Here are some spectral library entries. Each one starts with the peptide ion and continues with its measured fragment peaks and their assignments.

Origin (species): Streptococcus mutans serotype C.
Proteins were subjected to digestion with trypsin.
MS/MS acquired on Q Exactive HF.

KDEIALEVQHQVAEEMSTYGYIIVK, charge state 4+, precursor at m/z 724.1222
-----
  216.269 / 63
  221.091 / 10 int YG
  237.124 / 10
  246.181 / 14 y2
  288.203 / 14
  334.176 / 38 int GYI
  359.267 / 13 y3
  447.262 / 9 int GYII
  497.241 / 11 int YGYI
  610.328 / 9
  635.412 / 10 y5
  646.336 / 28 b11²⁺
  677.369 / 9
  692.432 / 100 y6
  695.871 / 31 b12²⁺
  718.359 / 9
  731.387 / 32 b13²⁺
  731.874 / 9
  795.904 / 33 b14²⁺
  799.421 / 11 b7
  855.492 / 68 y7
  860.426 / 48 b15²⁺
  956.539 / 18 y8
  967.460 / 10
  990.525 / 12
  1007.542 / 13
  1043.571 / 37 y9
  1163.572 / 13
  1234.583 / 11
  1322.946 / 11
-----
Probability correct: 99%

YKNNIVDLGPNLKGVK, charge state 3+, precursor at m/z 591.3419
-----
  129.102 / 100 y1-H2O
  130.086 / 11 y1-NH3
  136.075 / 62 Y immonium
  143.118 / 11
  147.113 / 14 y1
  175.119 / 11
  212.103 / 10 int PN
  216.738 / 27
  216.763 / 46
  229.093 / 14 int NN
  292.167 / 9 b2
  303.674 / 55
  342.176 / 16 int NNI
  431.299 / 12 y4
  520.248 / 9 b4
  633.341 / 10 b5
  755.471 / 40 y7
  812.496 / 52 y8
  847.429 / 34 b7
  1040.607 / 34 y10
-----
Probability correct: 99%

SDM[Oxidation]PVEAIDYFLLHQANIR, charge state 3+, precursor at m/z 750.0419
-----
  157.096 / 11
  166.055 / 8
  169.133 / 58
  171.112 / 8
  175.119 / 28 y1
  181.097 / 12
  183.149 / 16
  185.092 / 16
  185.165 / 30
  197.128 / 48
  200.139 / 17
  201.087 / 10
  201.123 / 18
  203.065 / 12 b2
  213.159 / 18
  215.138 / 44
  217.136 / 31
  217.170 / 55
  228.133 / 14
  229.119 / 9
  233.128 / 10
  263.067 / 9
  286.103 / 16 b3-CH4SO
  300.156 / 14
  303.676 / 36
  326.169 / 61 int PVE
  350.101 / 36 b3
  397.207 / 56 int PVEA
  402.241 / 9 y3
  473.279 / 32 y4
  516.275 / 12
  557.381 / 14
  573.298 / 38
  589.299 / 11
  601.340 / 43 y5
  625.316 / 18 int PVEAID
  672.369 / 16
  702.374 / 10
  731.393 / 15
  738.399 / 100 y6
  740.396 / 10
  740.879 / 11
  785.441 / 12
  851.487 / 69 y7
  852.454 / 40
  889.469 / 13
  915.979 / 11
  964.560 / 48 y8
  975.504 / 11
  980.552 / 10
  1111.627 / 47 y9
  1191.645 / 29
  1192.626 / 15
  1274.689 / 34 y10
  1289.625 / 12
  1389.711 / 48 y11
  1502.774 / 28 y12
  1573.817 / 12 y13
-----
Probability correct: 99%